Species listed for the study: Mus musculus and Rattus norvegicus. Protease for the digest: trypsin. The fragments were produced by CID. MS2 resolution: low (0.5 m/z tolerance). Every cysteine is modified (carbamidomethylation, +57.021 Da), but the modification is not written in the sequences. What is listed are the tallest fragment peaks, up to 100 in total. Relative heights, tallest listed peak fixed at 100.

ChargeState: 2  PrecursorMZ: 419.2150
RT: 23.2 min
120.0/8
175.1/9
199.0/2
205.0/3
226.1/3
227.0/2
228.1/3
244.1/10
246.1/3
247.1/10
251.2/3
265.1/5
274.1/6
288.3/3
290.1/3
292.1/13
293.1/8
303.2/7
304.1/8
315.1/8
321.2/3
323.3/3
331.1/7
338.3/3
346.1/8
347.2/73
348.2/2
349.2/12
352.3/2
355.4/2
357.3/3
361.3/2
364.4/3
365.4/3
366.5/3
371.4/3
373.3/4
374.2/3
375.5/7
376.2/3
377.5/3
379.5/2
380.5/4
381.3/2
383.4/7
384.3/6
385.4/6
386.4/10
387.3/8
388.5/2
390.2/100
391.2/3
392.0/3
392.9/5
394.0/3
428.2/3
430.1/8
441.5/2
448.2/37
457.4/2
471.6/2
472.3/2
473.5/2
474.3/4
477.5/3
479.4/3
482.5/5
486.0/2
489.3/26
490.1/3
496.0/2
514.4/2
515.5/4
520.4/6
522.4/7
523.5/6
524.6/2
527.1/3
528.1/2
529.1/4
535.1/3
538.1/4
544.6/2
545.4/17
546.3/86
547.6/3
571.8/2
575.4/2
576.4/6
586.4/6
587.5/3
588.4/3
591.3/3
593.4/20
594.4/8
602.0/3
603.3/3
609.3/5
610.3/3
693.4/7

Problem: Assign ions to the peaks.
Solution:
- y1+, 175.1
- b3-H2O+, 274.1
- b3+, 292.1
- y2+, 303.2
- b4-H2O+, 331.1
- y6++, 347.2
- b4+, 349.2
- y3+, 390.2
- y3+ 13C, 391.2
- b5+, 448.2
- y4+, 489.3
- y4+ 13C, 490.1
- y5+, 546.3

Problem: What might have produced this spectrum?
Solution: SGFGVSQR
Conf.: firm

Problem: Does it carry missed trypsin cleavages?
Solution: None were missed.

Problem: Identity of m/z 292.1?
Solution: Assignment for m/z 292.1: b3+, i.e. the first 3 residues (SGF), charge 1+.

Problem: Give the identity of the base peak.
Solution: m/z: 390.2 | Ion: y3+ | Description: the last 3 residues (SQR), charge 1+